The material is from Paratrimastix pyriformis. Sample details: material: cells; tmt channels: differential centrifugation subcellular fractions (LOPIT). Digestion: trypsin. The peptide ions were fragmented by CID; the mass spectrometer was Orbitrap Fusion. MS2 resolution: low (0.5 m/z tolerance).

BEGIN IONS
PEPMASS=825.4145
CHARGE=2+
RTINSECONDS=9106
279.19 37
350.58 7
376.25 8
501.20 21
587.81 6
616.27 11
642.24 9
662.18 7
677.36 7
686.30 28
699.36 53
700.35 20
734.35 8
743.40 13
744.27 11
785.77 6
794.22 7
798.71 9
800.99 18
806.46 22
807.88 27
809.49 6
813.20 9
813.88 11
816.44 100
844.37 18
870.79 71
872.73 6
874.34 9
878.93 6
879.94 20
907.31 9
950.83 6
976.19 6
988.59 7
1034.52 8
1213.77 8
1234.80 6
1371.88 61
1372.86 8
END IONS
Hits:
1) (tmt)-WDIVMNGPAGTPY 0.99
Modified residues: a TMT 6/10/11-plex tag on the N-terminus
Elemental formula: C73[13C]4H113N16[15N]O21S
Calculated monoisotopic mass: 1648.8122 Da
Mass error: +1.3 ppm
Cleavages seen: 6 of 12
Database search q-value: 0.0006
From protein: Ubiquitin-conjugating enzyme e2 d e (PAPYR_8936, A0ABQ8UF62)
Precursor neutral mass: 1648.814 Da
Peak labels: 279.19 y(2); 662.18 y(7); 907.31 y(9); 1234.80 y(12); 743.40 b(4); 874.34 b(5); 1213.77 b(9); 1371.88 b(11); 616.27 a(3); 816.44 parent-H2O²⁺; 1372.86 b(11) iso1